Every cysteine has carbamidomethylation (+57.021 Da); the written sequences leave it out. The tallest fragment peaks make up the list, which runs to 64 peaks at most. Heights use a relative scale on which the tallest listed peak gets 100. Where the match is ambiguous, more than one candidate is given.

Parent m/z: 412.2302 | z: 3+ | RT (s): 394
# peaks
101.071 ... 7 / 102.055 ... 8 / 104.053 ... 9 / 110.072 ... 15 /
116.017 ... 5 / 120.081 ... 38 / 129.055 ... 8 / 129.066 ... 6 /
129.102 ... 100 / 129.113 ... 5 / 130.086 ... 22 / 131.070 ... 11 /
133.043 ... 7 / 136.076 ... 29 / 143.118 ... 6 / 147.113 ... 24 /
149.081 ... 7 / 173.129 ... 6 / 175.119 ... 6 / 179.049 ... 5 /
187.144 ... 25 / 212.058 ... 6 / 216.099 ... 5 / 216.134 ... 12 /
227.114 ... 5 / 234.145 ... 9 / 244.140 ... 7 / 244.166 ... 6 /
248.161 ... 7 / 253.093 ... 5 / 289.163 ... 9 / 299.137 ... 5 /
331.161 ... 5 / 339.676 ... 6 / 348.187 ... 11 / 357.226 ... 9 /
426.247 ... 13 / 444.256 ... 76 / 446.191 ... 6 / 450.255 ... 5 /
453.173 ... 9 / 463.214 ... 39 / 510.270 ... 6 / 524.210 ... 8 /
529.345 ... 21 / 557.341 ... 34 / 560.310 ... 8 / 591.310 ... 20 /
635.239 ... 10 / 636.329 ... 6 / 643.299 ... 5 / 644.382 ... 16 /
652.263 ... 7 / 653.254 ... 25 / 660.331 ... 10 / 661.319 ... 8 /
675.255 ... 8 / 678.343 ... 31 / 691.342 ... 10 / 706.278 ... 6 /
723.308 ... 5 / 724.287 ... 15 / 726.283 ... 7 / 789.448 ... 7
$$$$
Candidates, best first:
1. SRLSISKDNSK	0.99
Modifications: none
Theoretical neutral mass: 1233.6677 Da
Intensity explained: 54%
Backbone bonds with an ion: 9 of 10
Order taken from the database: S1-R2
Assigned peaks:
147.113,y1
234.145,y2
348.187,y3
463.214,y4
591.310,y5
678.343,y6
339.676,y6++
244.140,b2
357.226,b3
444.256,b4
557.341,b5
129.102,y1-H2O
130.086,y1-NH3
216.134,y2-H2O
331.161,y3-NH3
446.191,y4-NH3
660.331,y6-H2O
661.319,y6-NH3
227.114,b2-NH3
426.247,b4-H2O
529.345,a5
129.113,R immonium

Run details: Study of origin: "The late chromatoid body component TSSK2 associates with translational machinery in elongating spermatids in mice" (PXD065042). Sampled organism(s): Mus musculus. The study asks what the late chromatoid body does in elongating mouse spermatids, by identifying proteins that interact with its marker kinase TSSK2. TSSK2 complexes were immunoprecipitated from adult mouse testis lysate in two replicates and compared with a control mouse IgG immunoprecipitation by LC-MS/MS. Conditions of this sample: strain: C57BL/6; material: testis lysate; treatment: control mouse IgG immunoprecipitation; extract: co-immunoprecipitation on Protein G beads. Peptides were generated by digestion with trypsin. Instrument used: Q Exactive HF. Fragmentation used: HCD.